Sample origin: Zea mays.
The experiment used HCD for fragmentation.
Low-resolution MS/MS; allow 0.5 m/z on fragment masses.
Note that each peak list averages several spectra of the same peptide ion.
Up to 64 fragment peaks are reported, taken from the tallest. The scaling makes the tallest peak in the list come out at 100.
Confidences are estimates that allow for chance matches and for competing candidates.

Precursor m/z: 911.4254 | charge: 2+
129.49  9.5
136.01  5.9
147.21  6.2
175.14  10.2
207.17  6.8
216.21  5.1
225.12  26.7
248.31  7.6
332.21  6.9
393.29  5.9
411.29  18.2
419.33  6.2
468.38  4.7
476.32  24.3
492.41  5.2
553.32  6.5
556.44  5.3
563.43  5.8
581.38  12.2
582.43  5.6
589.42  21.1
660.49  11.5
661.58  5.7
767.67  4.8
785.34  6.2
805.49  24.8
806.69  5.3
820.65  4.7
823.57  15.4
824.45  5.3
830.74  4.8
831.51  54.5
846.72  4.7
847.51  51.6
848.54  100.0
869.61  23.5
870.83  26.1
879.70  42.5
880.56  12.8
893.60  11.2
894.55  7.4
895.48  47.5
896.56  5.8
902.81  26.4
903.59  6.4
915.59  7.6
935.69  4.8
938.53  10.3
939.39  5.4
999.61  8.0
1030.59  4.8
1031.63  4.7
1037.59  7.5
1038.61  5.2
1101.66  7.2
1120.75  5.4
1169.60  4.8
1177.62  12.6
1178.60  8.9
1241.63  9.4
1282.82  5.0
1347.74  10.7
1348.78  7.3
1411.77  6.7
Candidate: HSADGLGM[Oxidation]VDYALGSGGAK
Assignment confidence: 0.99
PTMs: oxidation on M8
Share of listed intensity explained: 37%
Backbone bonds with an ion: 13 of 18
Peaks accounted for: 147.21: y1; 332.21: y4; 419.33: y5; 476.32: y6; 589.42: y7; 660.49: y8; 823.57: y9; 938.53: y10; 1037.59: y11; 1241.63: y13; 1411.77: y15; 225.12: b2; 411.29: b4; 468.38: b5; 581.38: b6; 785.34: b8; 999.61: b10; 805.49: y9-H2O; 207.17: b2-H2O; 393.29: b4-H2O; 563.43: b6-H2O; 553.32: a6; 902.81: precursor-H2O++; 136.01: imm(Y); 582.43: b6 13C; 661.58: y8 13C; 824.45: y9 13C; 939.39: y10 13C; 1038.61: y11 13C